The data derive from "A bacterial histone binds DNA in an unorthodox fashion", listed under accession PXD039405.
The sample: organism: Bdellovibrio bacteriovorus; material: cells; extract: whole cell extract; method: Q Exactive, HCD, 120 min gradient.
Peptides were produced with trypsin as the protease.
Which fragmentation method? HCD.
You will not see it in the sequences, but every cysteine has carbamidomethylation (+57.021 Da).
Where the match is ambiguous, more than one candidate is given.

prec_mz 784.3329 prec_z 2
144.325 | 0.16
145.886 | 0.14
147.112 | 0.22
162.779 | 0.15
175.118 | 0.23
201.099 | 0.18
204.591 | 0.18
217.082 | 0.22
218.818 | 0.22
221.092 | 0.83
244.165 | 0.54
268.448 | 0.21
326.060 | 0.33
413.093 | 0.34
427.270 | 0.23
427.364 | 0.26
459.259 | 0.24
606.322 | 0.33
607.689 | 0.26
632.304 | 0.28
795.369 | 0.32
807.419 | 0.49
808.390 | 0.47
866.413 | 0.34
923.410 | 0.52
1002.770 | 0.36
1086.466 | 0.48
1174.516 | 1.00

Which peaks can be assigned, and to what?
147.112,y1
221.092,b2
244.165,y2
459.259,y5
606.322,y6
808.390,y8
923.410,y9
1086.466,y10

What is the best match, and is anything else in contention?
YGSSSYDSDFGGTPK, probability 99%